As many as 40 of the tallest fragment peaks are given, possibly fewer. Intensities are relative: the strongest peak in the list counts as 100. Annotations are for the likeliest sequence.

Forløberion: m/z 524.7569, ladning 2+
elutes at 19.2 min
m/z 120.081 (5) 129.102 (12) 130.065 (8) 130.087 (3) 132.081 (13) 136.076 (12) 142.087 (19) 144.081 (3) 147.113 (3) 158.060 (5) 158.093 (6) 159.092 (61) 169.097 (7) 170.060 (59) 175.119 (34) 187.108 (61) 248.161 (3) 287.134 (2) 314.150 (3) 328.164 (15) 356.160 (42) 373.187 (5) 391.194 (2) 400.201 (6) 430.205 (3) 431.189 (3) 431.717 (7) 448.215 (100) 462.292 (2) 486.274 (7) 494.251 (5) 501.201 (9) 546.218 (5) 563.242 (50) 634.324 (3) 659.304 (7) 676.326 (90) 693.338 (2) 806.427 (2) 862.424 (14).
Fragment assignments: 158.093 = y(1)-NH3, 159.092 = immonium W, 175.119 = y(1), 287.134 = y(2)-NH3, 356.160 = b(2)-NH3, 373.187 = b(2), 391.194 = y(3), 430.205 = y(4)-H2O, 431.189 = y(4)-NH3, 431.717 = y(7)(2+), 448.215 = y(4), 486.274 = b(3), 546.218 = y(5)-NH3, 563.242 = y(5), 659.304 = y(6)-NH3, 676.326 = y(6), 862.424 = y(7)
Likeliest peptide: WK[+58.0055]IDGSER
Certainty: moderate
Observed mass: 1047.499 Da

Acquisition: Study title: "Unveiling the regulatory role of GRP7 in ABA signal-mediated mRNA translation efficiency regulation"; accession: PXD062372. Organism: Arabidopsis thaliana. enzyme=trypsin. Dissociation method: HCD.